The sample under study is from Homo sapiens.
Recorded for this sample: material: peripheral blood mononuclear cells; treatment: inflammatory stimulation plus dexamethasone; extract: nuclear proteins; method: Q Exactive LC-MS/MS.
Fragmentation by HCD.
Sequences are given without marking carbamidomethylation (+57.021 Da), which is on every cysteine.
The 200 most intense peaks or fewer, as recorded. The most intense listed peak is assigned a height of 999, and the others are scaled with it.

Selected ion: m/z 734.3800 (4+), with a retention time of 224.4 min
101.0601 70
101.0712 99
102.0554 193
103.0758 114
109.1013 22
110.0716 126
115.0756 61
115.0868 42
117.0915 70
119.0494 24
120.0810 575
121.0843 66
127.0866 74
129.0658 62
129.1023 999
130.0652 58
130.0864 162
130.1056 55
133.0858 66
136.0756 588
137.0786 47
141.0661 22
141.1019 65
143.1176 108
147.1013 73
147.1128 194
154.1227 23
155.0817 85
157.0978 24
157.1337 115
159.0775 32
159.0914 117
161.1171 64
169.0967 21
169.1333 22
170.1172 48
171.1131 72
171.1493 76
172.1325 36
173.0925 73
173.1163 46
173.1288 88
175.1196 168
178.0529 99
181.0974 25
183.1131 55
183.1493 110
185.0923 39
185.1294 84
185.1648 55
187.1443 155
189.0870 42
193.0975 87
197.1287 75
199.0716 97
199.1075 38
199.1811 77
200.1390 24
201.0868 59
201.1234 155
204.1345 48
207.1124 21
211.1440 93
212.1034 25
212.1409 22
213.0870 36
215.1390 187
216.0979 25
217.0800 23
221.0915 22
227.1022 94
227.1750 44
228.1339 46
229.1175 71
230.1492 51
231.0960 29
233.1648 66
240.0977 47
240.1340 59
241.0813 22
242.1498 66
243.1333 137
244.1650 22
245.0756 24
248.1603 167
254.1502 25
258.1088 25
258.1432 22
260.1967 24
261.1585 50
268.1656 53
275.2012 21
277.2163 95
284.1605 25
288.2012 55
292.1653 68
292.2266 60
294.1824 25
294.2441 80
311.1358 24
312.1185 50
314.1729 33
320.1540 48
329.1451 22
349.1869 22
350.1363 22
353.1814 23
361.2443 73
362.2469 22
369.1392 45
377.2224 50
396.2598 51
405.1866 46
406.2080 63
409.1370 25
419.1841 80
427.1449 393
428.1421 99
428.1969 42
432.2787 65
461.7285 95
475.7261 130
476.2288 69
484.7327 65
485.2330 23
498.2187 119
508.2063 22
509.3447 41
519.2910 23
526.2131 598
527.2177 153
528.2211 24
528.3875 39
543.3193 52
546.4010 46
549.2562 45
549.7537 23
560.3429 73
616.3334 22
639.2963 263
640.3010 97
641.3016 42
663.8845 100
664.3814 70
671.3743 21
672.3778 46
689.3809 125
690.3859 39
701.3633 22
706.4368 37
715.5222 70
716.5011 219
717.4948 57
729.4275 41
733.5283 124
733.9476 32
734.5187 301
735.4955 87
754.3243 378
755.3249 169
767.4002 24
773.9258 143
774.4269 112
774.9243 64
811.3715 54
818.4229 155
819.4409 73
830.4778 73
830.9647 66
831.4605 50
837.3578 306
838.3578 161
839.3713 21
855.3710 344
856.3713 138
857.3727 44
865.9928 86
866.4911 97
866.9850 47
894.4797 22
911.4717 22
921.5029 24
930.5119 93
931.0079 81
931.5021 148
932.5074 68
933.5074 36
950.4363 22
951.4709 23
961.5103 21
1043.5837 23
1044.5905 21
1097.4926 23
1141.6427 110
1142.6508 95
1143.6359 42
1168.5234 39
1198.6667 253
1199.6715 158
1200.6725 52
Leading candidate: TMEGDVLDTLEALGYKGPLLEEQALTK
Posterior probability: 0.99
Elemental formula: C129H212N30O45S
Calculated mass: 2933.4944 Da
Precursor mass error: -1.2 ppm
Matched intensity: 31%
Fragment ions: 129.1023: y1-H2O | 136.0756: immonium Y | 1198.6667: y11 | 147.1128: y1 | 102.0554: immonium E | 248.1603: y2 | 130.0864: y1-NH3 | 1199.6715: y11+i | 818.4229: y7 | 931.5021: y8 | 773.9258: y14(2+) | 689.3809: y6 | 774.4269: y14(2+)+i | 1141.6427: y10 | 663.8845: y12(2+) | 101.0712: immonium Q | 866.4911: y16(2+)+i | 1142.6508: y10+i | 930.5119: y17(2+) | 865.9928: y16(2+) | 931.0079: y17(2+)+i | 361.2443: y3 | 830.4778: y15(2+) | 560.3429: y5 | 664.3814: y12(2+)+i | 932.5074: y8+i | 242.1498: internal ALG | 432.2787: y4 | 774.9243: y14(2+)+2i | 406.2080: internal GYKG | 130.1056: y1-H2O+i | 268.1656: internal GPL | 1200.6725: y11+2i | 543.3193: y5-NH3 | 230.1492: y2-H2O | 396.2598: internal KGPL | 137.0786: immonium Y+i | 866.9850: y16(2+)+2i | 690.3859: y6+i | 933.5074: y8+2i | 314.1729: internal LEA | 311.1358: internal EQA-H2O | 921.5029: y17-H2O(2+) | 362.2469: y3+i | 329.1451: internal EQA | 349.1869: internal GYK | 671.3743: y6-H2O